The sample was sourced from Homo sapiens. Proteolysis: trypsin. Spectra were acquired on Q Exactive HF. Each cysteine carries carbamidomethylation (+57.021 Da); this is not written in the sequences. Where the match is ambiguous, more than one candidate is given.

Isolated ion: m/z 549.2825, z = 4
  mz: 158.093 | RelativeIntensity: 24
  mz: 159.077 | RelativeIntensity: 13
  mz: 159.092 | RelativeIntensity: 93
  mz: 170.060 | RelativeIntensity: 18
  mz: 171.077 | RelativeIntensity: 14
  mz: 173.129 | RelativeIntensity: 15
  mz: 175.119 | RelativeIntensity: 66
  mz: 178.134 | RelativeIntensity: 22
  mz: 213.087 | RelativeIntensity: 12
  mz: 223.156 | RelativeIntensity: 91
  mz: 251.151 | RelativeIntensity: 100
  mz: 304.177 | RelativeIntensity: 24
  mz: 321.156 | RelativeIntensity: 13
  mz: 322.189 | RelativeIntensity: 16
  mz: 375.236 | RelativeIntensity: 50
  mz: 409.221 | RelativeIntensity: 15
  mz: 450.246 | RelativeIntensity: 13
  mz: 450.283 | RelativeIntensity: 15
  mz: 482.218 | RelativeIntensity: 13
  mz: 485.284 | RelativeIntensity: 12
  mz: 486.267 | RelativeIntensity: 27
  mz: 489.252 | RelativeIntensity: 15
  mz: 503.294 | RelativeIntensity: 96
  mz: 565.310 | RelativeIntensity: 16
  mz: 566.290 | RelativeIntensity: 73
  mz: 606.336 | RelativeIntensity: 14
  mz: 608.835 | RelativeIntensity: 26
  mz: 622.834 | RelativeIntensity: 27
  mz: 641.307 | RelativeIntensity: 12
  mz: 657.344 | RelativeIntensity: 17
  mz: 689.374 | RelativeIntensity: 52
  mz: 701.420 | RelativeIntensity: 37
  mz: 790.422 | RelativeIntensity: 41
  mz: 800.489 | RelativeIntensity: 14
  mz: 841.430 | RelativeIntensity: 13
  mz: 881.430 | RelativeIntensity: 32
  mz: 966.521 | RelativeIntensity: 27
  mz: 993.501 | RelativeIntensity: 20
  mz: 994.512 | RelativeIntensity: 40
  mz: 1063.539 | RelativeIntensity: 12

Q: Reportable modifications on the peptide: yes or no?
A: No, there is none to report.

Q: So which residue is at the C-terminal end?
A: R, that is, arginine.

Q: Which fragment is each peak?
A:
  175.12 y1
  375.24 y3
  503.29 y4
  689.37 y5
  790.42 y6
  1063.54 y8
  251.15 b2
  322.19 b3
  482.22 b4
  489.25 b8^2
  566.29 b10^2
  622.83 b11^2
  158.09 y1-NH3
  485.28 y4-H2O
  486.27 y4-NH3
  304.18 b3-H2O
  223.16 a2
  159.09 immonium W

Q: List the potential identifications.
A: HLACLPREPGLCTWQSLR
P(correct): 99%

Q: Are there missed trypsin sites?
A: Yes, 1: after R7.

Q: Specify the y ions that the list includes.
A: y1, y3, y4, y5, y6 and y8.

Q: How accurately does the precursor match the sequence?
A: Calc. m/z 549.2807, error +3.3 ppm.